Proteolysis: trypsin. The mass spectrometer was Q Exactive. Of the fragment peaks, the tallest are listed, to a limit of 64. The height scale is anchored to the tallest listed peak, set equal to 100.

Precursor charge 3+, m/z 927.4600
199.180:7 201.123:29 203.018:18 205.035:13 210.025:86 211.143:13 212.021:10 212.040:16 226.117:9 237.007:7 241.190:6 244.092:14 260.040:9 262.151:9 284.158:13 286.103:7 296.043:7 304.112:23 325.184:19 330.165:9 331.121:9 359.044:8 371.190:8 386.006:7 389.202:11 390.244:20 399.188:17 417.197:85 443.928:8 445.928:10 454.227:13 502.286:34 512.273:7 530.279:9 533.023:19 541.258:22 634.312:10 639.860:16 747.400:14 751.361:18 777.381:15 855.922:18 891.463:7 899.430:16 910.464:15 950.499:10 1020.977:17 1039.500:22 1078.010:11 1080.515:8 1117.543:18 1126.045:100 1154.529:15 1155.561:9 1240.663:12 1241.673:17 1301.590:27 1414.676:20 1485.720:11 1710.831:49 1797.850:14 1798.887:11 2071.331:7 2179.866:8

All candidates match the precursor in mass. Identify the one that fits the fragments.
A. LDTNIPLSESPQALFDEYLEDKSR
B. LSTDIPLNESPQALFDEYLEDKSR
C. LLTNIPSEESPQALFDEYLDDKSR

Choice B (LSTDIPLNESPQALFDEYLEDKSR).

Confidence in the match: 0.99
Peaks accounted for: {"201.12": "b2", "211.14": "int(IP)", "226.12": "int(PQ)", "244.09": "int(NE)", "262.15": "y2", "284.16": "b3-H2O", "286.10": "int(STD-H2O)", "304.11": "int(STD)", "325.18": "int(PLN)", "330.17": "int(TDI)", "389.20": "a4", "390.24": "y3", "399.19": "b4-H2O", "417.20": "b4", "454.23": "int(PLNE)", "502.29": "a5", "512.27": "b5-H2O", "530.28": "b5", "541.26": "int(PLNES)", "634.31": "y5", "747.40": "y6", "855.92": "y14²⁺", "899.43": "y15²⁺", "910.46": "y7", "1020.98": "y17²⁺", "1039.50": "y8", "1117.54": "y19-NH3²⁺", "1126.05": "y19²⁺", "1154.53": "y9", "1301.59": "y10", "1414.68": "y11", "1485.72": "y12", "1710.83": "y14", "1797.85": "y15"}